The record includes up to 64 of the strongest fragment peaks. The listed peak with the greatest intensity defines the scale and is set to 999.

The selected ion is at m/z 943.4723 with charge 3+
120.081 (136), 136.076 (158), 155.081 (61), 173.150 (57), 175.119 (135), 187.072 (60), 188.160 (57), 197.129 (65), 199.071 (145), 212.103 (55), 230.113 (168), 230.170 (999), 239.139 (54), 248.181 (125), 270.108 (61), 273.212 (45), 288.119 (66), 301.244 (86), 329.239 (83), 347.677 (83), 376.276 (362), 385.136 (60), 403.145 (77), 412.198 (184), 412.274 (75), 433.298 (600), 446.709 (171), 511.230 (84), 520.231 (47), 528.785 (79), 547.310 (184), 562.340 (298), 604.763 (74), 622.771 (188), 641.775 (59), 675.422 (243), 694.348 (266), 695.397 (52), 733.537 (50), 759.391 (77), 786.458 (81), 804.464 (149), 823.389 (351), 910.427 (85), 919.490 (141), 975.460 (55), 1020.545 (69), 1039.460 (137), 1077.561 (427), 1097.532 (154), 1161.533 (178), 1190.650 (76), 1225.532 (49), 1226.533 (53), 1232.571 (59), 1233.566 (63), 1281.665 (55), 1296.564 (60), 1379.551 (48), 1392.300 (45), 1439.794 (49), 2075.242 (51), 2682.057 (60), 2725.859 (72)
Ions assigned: 187.07 (internal AD), 212.10 (internal TQ-H2O), 230.11 (internal TQ), 230.17 (intact tag), 270.11 (internal SEA-H2O), 288.12 (internal SEA), 301.24 (a1), 329.24 (b1), 376.28 (y1), 403.15 (internal SEAD), 412.27 (b2-CH4SO), 433.30 (y2), 547.31 (b3), 562.34 (y3), 675.42 (y4), 694.35 (b4), 759.39 (b5-CH4SO), 786.46 (y5-H2O), 804.46 (y5), 823.39 (b5), 910.43 (b6), 919.49 (y6), 975.46 (b7-CH4SO), 1020.55 (y7), 1039.46 (b7), 1077.56 (y8), 1161.53 (b9-CH4SO), 1190.65 (y9), 1225.53 (b9), 1226.53 (b9 13C), 1232.57 (b10-CH4SO), 1233.57 (b10-CH4SO 13C), 1296.56 (b10)
Peptide candidates:
- (tmt)-VM(ox)AM(ox)ESEADALTQIGTDELEGK(tmt) - 99%
Theoretical neutral mass: 2827.3873 Da
Error: +2.7 ppm
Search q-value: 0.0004
Measured neutral mass: 2827.395 Da
Order not shown by the fragments: M2-A3, A8-D9, L11-Q13

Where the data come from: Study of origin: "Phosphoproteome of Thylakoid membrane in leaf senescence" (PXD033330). The biological material was derived from Arabidopsis thaliana. The study asks how the thylakoid kinase STN7 affects leaf senescence in Arabidopsis. Thylakoid membrane proteomes and phosphoproteomes from wild type and stn7 mutant leaves across senescence were compared using 6-plex TMT labelling, with all conditions mixed in each run. Recorded for this sample: material: leaf thylakoid membrane; extract: phosphopeptides (Fe3+-NTA IMAC enrichment); fraction: 03. Protein digestion was performed with trypsin. Instrument of acquisition: Q Exactive.